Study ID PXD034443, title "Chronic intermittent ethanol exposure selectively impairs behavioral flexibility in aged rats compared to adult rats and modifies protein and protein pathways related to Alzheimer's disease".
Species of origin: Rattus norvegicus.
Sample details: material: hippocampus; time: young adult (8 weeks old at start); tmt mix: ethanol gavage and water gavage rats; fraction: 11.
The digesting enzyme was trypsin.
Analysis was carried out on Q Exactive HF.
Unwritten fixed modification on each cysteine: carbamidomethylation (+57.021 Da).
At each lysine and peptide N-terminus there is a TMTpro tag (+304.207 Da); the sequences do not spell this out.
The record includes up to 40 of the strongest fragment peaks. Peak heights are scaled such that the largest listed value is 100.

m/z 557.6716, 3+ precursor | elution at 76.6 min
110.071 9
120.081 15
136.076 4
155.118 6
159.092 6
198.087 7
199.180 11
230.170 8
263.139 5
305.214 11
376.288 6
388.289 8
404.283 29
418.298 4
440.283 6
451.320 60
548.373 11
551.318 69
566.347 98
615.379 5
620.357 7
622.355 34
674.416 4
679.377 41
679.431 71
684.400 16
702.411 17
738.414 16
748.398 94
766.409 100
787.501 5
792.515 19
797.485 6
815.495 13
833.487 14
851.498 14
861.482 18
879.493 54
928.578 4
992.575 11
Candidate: VM[+15.9949]AGSLLLDK (0.99)
Modified residues: oxidation on M2; Monoisotopic mass: 1669.9934 Da; Precursor mass error: -0.2 ppm; Intensity explained: 84%; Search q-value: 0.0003; Precursor neutral mass: 1669.993 Da; Residues whose order the peaks leave open: none
Peak assignments: 305.214 = cleaved tag; 376.288 = a1; 404.283 = b1; 451.320 = y1; 551.318 = b2; 566.347 = y2; 615.379 = b4-CH4SO; 622.355 = b3; 679.377 = b4; 679.431 = y3; 702.411 = b5-CH4SO; 738.414 = a5; 748.398 = b5-H2O; 766.409 = b5; 792.515 = y4; 815.495 = b6-CH4SO; 851.498 = a6; 861.482 = b6-H2O; 879.493 = b6; 928.578 = b7-CH4SO; 992.575 = b7